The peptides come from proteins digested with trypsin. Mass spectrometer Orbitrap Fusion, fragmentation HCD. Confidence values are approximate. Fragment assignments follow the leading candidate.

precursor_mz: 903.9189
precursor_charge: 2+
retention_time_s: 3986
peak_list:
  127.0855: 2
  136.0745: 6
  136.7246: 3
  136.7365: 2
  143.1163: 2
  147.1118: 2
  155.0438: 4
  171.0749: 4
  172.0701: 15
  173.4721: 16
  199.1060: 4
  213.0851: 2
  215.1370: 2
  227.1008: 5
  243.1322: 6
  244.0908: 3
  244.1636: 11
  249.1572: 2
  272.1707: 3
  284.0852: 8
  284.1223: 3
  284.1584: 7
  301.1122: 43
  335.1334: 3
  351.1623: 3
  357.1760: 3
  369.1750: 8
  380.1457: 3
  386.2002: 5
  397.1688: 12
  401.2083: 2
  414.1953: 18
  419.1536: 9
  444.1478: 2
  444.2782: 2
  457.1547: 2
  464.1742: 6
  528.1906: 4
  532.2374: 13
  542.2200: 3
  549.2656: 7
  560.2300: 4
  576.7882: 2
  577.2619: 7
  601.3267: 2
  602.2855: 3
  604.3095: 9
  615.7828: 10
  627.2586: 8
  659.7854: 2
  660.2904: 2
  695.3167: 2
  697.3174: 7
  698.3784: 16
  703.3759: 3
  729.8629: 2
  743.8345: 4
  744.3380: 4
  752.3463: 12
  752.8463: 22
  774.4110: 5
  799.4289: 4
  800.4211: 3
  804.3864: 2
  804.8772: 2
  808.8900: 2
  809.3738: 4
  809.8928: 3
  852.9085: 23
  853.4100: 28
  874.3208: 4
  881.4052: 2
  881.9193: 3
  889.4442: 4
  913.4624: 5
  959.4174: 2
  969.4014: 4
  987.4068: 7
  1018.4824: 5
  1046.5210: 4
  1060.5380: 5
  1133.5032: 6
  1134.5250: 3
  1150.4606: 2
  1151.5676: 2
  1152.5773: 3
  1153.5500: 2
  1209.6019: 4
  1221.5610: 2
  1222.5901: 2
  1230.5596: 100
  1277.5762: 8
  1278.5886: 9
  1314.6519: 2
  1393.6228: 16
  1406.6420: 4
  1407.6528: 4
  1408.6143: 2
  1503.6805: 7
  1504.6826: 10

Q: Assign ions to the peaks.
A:
| m/z | ion |
|---|---|
| 1230.5596 | y11+ |
| 301.1122 | b3+ |
| 414.1953 | b4+ |
| 1393.6228 | y12+ |
| 172.0701 | b2+ |
| 397.1688 | b4-NH3+ |
| 244.1636 | y2+ |
| 615.7828 | y11++ |
| 604.3095 | y5+ |
| 284.0852 | b3-NH3+ |
| 627.2586 | internal-PDEDAV |
| 577.2619 | b5+ |
| 697.3174 | y12++ |
| 549.2656 | a5+ |
| 136.0745 | imm Y |
| 1133.5032 | y10+ |
| 243.1322 | internal-EL |
| 774.4110 | y7+ |
| 1018.4824 | y9+ |
| 386.2002 | a4+ |
| 889.4442 | y8+ |
| 155.0438 | b2-NH3+ |
| 809.3738 | y14-H2O++ |
| 528.1906 | internal-PDEDA |
| 560.2300 | b5-NH3+ |
| 357.1760 | internal-NEL |
| 703.3759 | y6+ |
| 244.0908 | internal-NE |
| 457.1547 | internal-PDED |
| 213.0851 | internal-PD |
| 444.2782 | y4+ |
| 215.1370 | internal-EL-CO |
| 147.1118 | y1+ |

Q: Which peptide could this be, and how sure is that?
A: GNELYPDEDAVC(cam)SLPK
Chance of being right: 0.99

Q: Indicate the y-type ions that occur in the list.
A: y1, y2, y4, y5, y6, y7, y8, y9, y10, y11 and y12.

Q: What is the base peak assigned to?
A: mz=1230.5596; ion=y11+; description=the last 11 residues (PDEDAVCSLPK), charge 1+

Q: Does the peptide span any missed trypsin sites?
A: There are none.